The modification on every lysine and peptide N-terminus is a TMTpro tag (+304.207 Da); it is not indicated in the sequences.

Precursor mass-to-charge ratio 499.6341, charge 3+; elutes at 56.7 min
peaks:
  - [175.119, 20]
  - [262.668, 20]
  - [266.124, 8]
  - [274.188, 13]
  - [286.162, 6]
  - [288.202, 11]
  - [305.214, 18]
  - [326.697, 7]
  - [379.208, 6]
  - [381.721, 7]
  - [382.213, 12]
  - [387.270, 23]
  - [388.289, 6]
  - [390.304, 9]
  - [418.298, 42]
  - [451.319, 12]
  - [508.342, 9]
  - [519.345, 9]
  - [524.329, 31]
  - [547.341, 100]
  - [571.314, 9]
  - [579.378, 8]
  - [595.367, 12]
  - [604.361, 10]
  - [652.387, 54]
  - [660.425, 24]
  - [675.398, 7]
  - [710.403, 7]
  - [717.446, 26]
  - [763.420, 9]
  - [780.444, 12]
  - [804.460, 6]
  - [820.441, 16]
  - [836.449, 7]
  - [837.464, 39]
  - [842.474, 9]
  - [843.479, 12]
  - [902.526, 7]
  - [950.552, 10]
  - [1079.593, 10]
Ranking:
- LELGQGAHIVR | 99%
Precursor mass error: +0.6 ppm | Matched intensity: 81% | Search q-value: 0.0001 | Protein match: Peptidyl-prolyl cis-trans isomerase (B9G79_16630, A0A1Z3NCB3) | Order not fixed by the main ion series: none
Explained peaks: {"y1": 175.119, "y4^2": 262.668, "int(GAH)": 266.124, "y2": 274.188, "cleaved tag": 305.214, "y6^2": 326.697, "int(GAHI)": 379.208, "y7-17^2": 382.213, "y3": 387.270, "a1": 390.304, "b1": 418.298, "a2": 519.345, "y4": 524.329, "b2": 547.341, "y5": 595.367, "y6": 652.387, "b3": 660.425, "b4": 717.446, "y7-17": 763.420, "y7": 780.444, "y8-17": 820.441, "y8": 837.464, "b6": 902.526, "y9": 950.552, "y10": 1079.593}

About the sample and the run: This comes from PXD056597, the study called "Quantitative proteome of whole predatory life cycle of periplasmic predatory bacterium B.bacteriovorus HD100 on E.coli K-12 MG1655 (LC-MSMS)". The biological material was derived from Bdellovibrio bacteriovorus HD100. Sample conditions: strain: HD100 and K-12 MG1655; material: cell pellet; genotype: wild type; medium: Ca/HEPES buffer. Enzyme: trypsin. Tandem mass spectra were obtained on Orbitrap Fusion Lumos.